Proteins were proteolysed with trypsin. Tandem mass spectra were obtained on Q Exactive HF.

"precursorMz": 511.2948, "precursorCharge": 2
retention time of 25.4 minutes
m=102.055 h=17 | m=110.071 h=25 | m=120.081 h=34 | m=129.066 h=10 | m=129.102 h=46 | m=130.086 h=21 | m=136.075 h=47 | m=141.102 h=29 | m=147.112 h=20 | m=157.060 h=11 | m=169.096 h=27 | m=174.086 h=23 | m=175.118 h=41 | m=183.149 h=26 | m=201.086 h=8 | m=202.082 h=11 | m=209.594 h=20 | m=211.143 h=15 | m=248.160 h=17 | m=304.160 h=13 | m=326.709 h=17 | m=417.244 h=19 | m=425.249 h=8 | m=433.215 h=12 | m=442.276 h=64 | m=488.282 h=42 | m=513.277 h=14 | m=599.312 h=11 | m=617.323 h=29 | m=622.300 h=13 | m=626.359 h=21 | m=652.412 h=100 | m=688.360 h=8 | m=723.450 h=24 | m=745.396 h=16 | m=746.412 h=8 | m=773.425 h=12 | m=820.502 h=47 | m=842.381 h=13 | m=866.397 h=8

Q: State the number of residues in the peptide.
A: Its length is 10 residues.

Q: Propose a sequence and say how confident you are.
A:
#1 NSPAPIPVAR (very strong, 99%)

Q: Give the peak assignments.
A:
mz,ion
175.12,y1
442.28,y4
652.41,y6
326.71,y6^2
723.45,y7
820.50,y8
202.08,b2
425.25,y4-17
174.09,a2